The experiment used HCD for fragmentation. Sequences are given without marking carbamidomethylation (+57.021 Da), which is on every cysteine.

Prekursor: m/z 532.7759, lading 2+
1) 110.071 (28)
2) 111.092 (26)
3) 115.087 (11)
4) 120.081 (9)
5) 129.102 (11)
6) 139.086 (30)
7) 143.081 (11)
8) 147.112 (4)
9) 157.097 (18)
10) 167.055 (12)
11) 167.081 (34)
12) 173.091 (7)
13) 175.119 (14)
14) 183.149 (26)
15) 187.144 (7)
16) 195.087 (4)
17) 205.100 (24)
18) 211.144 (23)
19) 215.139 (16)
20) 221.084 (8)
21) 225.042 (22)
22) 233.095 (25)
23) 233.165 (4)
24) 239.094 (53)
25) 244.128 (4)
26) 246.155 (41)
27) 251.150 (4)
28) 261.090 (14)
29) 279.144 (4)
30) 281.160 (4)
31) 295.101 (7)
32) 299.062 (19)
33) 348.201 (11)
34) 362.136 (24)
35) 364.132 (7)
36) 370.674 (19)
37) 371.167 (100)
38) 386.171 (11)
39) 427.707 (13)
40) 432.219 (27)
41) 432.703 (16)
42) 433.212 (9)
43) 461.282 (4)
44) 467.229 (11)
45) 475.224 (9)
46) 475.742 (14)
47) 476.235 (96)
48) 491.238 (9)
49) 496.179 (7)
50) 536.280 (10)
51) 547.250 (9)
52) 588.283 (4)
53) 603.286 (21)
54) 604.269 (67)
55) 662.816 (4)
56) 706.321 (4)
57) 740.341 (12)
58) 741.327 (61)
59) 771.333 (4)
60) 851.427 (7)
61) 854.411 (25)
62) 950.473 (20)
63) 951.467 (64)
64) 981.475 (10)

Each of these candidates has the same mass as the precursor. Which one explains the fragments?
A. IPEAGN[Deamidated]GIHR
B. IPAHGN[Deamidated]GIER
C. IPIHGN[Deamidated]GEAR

Answer: C
The b and y ions that match come to 6 for A, 6 for B and 13 for C.

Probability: 0.99
Fragment assignments: 175.12 (y(1)); 246.16 (y(2)); 432.22 (y(4)); 547.25 (y(5)); 604.27 (y(6)); 741.33 (y(7)); 371.17 (y(7)(2+)); 854.41 (y(8)); 427.71 (y(8)(2+)); 951.47 (y(9)); 476.24 (y(9)(2+)); 211.14 (b(2)); 461.28 (b(4)); 467.23 (y(9)-H2O(2+)); 183.15 (a(2)); 195.09 (internal HG); 251.15 (internal IH); 348.20 (internal PIH); 110.07 (immonium H)